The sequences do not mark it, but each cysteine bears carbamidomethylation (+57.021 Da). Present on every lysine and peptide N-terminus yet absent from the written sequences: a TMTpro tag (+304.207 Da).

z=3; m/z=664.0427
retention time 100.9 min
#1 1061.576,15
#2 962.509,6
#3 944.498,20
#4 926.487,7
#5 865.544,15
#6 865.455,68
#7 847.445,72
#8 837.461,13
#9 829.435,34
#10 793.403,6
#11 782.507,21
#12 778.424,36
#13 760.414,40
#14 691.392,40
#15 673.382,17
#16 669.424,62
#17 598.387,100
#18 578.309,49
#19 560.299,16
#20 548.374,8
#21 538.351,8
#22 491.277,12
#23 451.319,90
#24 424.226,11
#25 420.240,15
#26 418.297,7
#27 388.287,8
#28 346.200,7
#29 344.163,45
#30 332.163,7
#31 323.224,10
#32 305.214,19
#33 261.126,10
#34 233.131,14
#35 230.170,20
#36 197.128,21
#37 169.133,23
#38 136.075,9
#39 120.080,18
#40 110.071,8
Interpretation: DASLSSPVM[+15.9949]LAFK
Assignment confidence: 99%
Close rivals: none in contention
Calculated monoisotopic mass: 1989.1102 Da | Precursor error: -2.0 ppm | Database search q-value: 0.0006 | Protein: Translin-associated protein X (Tsnax, Q9QZE7) | Protein's organism: Mus musculus | Observed mass: 1989.106 Da | Order not shown by the fragments: none
Interpreted peaks: 120.080 F immonium, 169.133 internal PV-CO, 197.128 internal PV, 233.131 internal M[+15.9949]L-CO, 261.126 internal M[+15.9949]L, 305.214 cleaved tag, 332.163 internal M[+15.9949]LA, 344.163 internal PVM[+15.9949], 420.240 b1, 451.319 y1, 491.277 b2, 560.299 b3-H2O, 578.309 b3, 598.387 y2, 669.424 y3, 673.382 b4-H2O, 691.392 b4, 760.414 b5-H2O, 778.424 b5, 782.507 y4, 837.461 a6, 847.445 b6-H2O, 865.455 b6, 865.544 y5-CH4SO, 944.498 b7-H2O, 962.509 b7, 1061.576 b8

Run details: The biological material was derived from Mus musculus. The sample: material: chondrocytes; extract: total protein (unenriched); fraction: 12. The enzyme used for digestion was trypsin. The instrument in this experiment was Orbitrap Fusion Lumos.